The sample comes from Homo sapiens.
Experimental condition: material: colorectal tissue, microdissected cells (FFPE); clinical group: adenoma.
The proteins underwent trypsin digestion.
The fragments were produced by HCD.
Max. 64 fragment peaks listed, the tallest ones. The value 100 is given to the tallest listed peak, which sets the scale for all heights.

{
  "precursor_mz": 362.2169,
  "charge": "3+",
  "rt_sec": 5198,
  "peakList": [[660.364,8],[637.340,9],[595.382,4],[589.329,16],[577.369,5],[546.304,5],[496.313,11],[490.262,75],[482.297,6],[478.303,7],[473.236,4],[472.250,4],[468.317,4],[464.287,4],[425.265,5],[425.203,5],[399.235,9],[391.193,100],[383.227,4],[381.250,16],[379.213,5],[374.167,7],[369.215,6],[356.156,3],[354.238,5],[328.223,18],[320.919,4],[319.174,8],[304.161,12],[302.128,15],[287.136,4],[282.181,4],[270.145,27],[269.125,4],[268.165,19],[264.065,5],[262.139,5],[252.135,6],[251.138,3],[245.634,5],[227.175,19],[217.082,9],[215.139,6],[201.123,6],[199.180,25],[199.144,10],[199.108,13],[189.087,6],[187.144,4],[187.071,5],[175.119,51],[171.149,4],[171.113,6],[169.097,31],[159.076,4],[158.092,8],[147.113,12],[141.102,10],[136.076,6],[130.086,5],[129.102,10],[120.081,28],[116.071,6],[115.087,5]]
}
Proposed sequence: LITPAVVSER
Probability correct: 0.99
Mods: none; Calculated mass: 1083.6288 Da; Error: +0.1 ppm; Intensity explained: 73%; Backbone bonds with an ion: 8 of 9; Protein's organism: Homo sapiens; Residues the ladder does not order: none
Annotation: [(391.193, "y3"), (490.262, "y4"), (175.119, "y1"), (169.097, "int(PA)"), (270.145, "int(TPA)"), (199.180, "a2"), (227.175, "b2"), (268.165, "int(PAV)"), (328.223, "b3"), (589.329, "y5"), (199.108, "int(TP)"), (304.161, "y2"), (496.313, "b5"), (199.144, "int(VV)"), (141.102, "int(PA-CO)"), (217.082, "int(SE)"), (158.092, "y1-NH3"), (660.364, "y6"), (478.303, "b5-H2O"), (374.167, "y3-NH3"), (215.139, "int(IT)"), (369.215, "int(TPAV)"), (252.135, "int(TPA-H2O)"), (189.087, "int(SE-CO)"), (171.113, "int(AV)"), (379.213, "y7 2+"), (577.369, "b6-H2O"), (245.634, "y4 2+"), (383.227, "int(ITPA)"), (287.136, "y2-NH3"), (187.144, "int(IT-CO)"), (171.149, "int(VV-CO)"), (472.250, "y4-H2O"), (468.317, "a5"), (595.382, "b6"), (473.236, "y4-NH3")]